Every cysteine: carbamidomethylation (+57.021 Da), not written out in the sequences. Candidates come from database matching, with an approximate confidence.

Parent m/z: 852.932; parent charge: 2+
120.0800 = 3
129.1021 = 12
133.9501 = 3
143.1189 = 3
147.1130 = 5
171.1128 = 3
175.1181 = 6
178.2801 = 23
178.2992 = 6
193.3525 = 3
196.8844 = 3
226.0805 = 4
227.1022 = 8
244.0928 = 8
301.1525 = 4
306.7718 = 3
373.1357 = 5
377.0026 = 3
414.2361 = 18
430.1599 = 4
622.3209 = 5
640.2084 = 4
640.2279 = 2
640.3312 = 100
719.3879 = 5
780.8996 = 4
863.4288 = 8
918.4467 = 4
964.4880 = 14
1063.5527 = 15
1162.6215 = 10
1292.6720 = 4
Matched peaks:
147.11  y1
719.39  y6
863.43  y8
964.49  y9
1063.55  y10
1162.62  y11
171.11  b2
129.10  y1-H2O
143.12  a2
373.14  int NEE
Possible identities:
1. GLNEEVVTGSGKNSWK (0.90)
Modifications: none; Elemental formula: C73H117N21O26; Explained intensity: 27%; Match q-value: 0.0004; From protein: ATP-dependent RNA helicase DDX4 (Ddx4, Q61496); Order not shown by the fragments: G1-L2, N3-E5, G9-S10, G11-W15

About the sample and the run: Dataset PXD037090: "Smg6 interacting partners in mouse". Species sampled: Mus musculus. The protease here was trypsin. The measurements used LTQ Orbitrap Elite as the mass spectrometer and HCD for fragmentation.